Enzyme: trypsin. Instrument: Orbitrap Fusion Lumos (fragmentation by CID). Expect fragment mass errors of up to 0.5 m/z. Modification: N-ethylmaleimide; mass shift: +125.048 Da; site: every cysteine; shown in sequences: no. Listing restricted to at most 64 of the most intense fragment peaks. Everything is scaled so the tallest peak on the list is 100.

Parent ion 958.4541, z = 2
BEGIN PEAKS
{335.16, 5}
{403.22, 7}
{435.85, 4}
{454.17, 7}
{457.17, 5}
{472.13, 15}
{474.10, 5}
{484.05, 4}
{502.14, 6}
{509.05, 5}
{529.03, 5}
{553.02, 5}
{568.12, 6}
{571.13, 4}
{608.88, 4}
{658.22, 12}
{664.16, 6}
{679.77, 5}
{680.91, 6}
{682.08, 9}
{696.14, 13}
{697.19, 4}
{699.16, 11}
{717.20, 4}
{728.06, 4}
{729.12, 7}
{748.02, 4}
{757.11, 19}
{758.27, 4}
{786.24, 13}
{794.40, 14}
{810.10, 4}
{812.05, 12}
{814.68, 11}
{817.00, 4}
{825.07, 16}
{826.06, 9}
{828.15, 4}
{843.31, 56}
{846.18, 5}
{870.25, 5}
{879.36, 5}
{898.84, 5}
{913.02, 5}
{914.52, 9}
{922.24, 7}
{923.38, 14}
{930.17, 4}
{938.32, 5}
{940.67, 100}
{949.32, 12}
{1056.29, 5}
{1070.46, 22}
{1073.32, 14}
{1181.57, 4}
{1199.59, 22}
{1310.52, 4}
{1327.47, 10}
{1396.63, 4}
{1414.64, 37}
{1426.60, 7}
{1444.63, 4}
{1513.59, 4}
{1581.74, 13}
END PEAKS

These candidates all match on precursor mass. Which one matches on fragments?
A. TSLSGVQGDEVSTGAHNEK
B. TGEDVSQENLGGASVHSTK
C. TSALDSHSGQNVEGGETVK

B, TGEDVSQENLGGASVHSTK. Ion matches (b and y): 3 for A, 23 for B and 1 for C.

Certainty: secure
Fragment annotation: 843.31 [y(9)+]; 1414.64 [y(14)+]; 1199.59 [y(12)+]; 1070.46 [y(11)+]; 757.11 [y(15)++]; 472.13 [y(4)+]; 1073.32 [b(10)+]; 786.24 [y(8)+]; 1581.74 [b(16)+]; 658.22 [y(6)+]; 949.32 [p-H2O++]; 699.16 [b(7)-H2O+]; 814.68 [y(16)++]; 1327.47 [y(13)+ or b(14)-H2O+]; 403.22 [b(4)+]; 729.12 [y(7)+]; 454.17 [y(4)-H2O+]; 1426.60 [b(15)-H2O+]; 502.14 [b(5)+]; 474.10 [a(5)+]; 938.32 [y(10)-H2O+]; 335.16 [y(3)+]; 879.36 [y(17)++]; 846.18 [b(8)+]; 1056.29 [b(10)-NH3+]; 1396.63 [y(14)-H2O+]; 828.15 [b(8)-H2O+]; 1310.52 [y(13)-NH3+]; 1444.63 [b(15)+]; 1181.57 [y(12)-H2O+]; 484.05 [b(5)-H2O+]; 1513.59 [y(15)+]; 717.20 [b(7)+]